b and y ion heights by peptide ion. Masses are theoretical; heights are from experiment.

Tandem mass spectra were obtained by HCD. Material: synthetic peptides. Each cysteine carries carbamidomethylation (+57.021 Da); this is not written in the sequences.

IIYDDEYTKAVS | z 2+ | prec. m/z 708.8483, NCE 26
227.175 / 100 [b2],
1190.521 / 54 [y10],
606.793 / 31 [b10++],
1212.578 / 29 [b10],
571.274 / 14 [b9++],
1027.458 / 14 [y9],
205.118 / 13 [y2],
404.250 / 10 [y4],
912.431 / 10 [y8],
505.298 / 9 [y5],
595.764 / 7 [y10++],
668.361 / 7 [y6],
390.239 / 7 [b3],
106.050 / 6 [y1],
1013.446 / 5 [b8],
1141.541 / 5 [b9],
797.404 / 5 [y7],
656.327 / 4 [b11++],
1303.605 / 4 [y11],
749.335 / 3 [b6],
620.293 / 3 [b5],
1311.647 / 2 [b11],
276.155 / 1 [y3],
652.306 / 1 [y11++]

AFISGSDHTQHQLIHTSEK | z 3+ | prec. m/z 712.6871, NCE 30
902.932 / 100 [y16++],
219.113 / 55 [b2],
959.474 / 52 [y17++],
859.416 / 34 [y15++],
601.294 / 19 [y5],
464.235 / 14 [y4],
729.876 / 11 [y12++],
1092.580 / 9 [y9],
827.462 / 5 [y7],
332.197 / 5 [b3],
830.906 / 4 [y14++],
363.187 / 4 [y3],
147.113 / 4 [y1],
714.378 / 4 [y6],
1321.686 / 3 [y11],
955.521 / 3 [y8],
787.390 / 3 [y13++]

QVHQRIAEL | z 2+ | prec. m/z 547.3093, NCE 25
433.746 / 100 [y7++],
481.762 / 80 [b8++],
866.484 / 75 [y7],
729.425 / 39 [y6],
417.241 / 22 [b7++],
601.367 / 19 [y5],
833.474 / 16 [b7],
228.134 / 15 [b2],
365.193 / 14 [b3],
483.280 / 14 [y8++],
332.182 / 7 [y3],
132.102 / 7 [y1],
762.437 / 7 [b6],
261.145 / 6 [y2],
493.252 / 4 [b4],
649.353 / 3 [b5],
965.553 / 3 [y8],
962.517 / 3 [b8],
381.722 / 3 [b6++]

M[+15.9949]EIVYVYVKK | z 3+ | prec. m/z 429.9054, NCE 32
537.340 / 100 [y4],
275.208 / 69 [y2],
390.169 / 66 [b3],
374.276 / 39 [y3],
147.113 / 35 [y1],
636.408 / 34 [y5],
277.085 / 33 [b2],
489.238 / 33 [b4],
799.471 / 23 [y6],
269.173 / 19 [y4++],
400.239 / 11 [y6++],
652.301 / 8 [b5],
449.773 / 6 [y7++],
898.540 / 6 [y7],
318.708 / 5 [y5++],
187.642 / 2 [y3++]

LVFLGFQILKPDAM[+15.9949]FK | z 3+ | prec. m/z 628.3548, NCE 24
835.952 / 100 [y14++],
213.160 / 52 [b2],
705.876 / 39 [y12++],
762.418 / 20 [y13++],
360.228 / 17 [b3],
885.487 / 5 [y15++],
724.333 / 5 [y6],
677.365 / 4 [y11++],
473.312 / 4 [b4],
426.718 / 3 [y7++],
512.254 / 2 [y4],
603.831 / 1 [y10++],
852.428 / 1 [y7],
965.512 / 1 [y8],
362.670 / 1 [y6++],
805.461 / 1 [b7],
530.334 / 1 [b5],
294.181 / 1 [y2],
918.545 / 1 [b8],
1031.629 / 1 [b9],
147.113 / 1 [y1],
539.802 / 1 [y9++],
1078.597 / 1 [y9],
483.260 / 1 [y8++],
441.217 / 1 [y3],
580.366 / 1 [b10++],
1206.655 / 1 [y10]

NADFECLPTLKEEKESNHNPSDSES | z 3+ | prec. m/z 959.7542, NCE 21
1129.013 / 100 [b19++],
1014.461 / 98 [y18++],
1346.588 / 79 [y23++],
186.087 / 75 [b2],
1151.019 / 74 [y20++],
1215.540 / 68 [y21++],
1289.074 / 65 [y22++],
621.236 / 59 [y6],
1071.992 / 55 [b18++],
301.114 / 30 [b3],
577.225 / 30 [b5],
1071.003 / 29 [y19++],
850.340 / 27 [b7],
858.869 / 19 [y15++],
735.279 / 18 [y7],
448.183 / 18 [b4],
1278.569 / 16 [b22++]